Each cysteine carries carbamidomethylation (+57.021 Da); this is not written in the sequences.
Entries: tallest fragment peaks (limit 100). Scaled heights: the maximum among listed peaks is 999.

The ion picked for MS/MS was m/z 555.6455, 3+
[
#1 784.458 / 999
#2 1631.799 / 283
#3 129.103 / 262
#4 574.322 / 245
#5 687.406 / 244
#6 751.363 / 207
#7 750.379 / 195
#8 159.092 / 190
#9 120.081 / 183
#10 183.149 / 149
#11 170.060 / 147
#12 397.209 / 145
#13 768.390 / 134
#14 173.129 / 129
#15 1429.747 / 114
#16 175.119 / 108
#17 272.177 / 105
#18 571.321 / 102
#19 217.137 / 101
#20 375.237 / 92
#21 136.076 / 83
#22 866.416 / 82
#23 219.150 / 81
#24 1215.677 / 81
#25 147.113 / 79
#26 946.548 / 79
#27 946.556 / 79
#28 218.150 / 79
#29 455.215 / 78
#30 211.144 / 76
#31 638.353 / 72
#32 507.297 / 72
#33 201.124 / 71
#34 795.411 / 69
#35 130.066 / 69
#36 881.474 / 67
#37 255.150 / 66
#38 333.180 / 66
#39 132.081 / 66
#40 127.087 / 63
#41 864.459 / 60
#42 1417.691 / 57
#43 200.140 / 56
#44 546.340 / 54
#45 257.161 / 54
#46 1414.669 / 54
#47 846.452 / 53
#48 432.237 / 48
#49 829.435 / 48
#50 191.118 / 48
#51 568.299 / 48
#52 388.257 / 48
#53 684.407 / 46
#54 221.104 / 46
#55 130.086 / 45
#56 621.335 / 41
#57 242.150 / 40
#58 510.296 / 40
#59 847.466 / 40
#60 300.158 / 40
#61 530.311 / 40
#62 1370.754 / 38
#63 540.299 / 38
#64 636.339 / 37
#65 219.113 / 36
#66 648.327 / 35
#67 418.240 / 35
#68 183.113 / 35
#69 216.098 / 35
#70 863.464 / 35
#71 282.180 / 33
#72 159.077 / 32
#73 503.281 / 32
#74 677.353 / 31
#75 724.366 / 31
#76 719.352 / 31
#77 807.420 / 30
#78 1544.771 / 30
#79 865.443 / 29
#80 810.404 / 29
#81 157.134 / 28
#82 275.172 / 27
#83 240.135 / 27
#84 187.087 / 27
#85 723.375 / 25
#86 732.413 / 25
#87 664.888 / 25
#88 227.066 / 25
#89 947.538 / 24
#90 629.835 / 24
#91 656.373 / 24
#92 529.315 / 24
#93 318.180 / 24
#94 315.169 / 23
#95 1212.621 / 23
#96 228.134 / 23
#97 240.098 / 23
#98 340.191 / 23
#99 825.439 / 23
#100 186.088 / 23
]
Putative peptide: QGKPLEDLPLADLQK
Chance of being right: 99%
Bond coverage: 9 of 14 | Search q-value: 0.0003 | Source protein: Argininosuccinate lyase (argH, A0A7H8UBJ1)
Peak labels:
129.103  y1-H2O
130.086  y1-NH3
147.113  y1
186.088  b2
257.161  y2-H2O
275.172  y2
282.180  internal-PLA
300.158  internal-LAD
318.180  b6-H2O²⁺
388.257  y3
397.209  internal-PLAD
432.237  b8-H2O²⁺
455.215  internal-PLED
503.281  y4
507.297  b5-NH3
510.296  internal-PLADL
568.299  internal-PLEDL
574.322  y5
636.339  b6-NH3
638.353  internal-PLADLQ
687.406  y6
750.379  b7-H2O
751.363  b7-NH3
768.390  b7
784.458  y7
863.464  b8-H2O
881.474  b8

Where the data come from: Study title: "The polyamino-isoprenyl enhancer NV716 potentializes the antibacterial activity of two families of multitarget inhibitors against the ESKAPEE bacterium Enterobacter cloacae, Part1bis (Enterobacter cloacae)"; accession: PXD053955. Sample source (organism): Enterobacter cloacae. Recorded for this sample: strain: ATCC 23355; material: cell lysate; extract: streptavidin enrichment of click-labelled proteins. Enzyme: trypsin. These spectra were measured on Q Exactive Plus. The software merged each recognised isotope cluster into one peak at charge 1.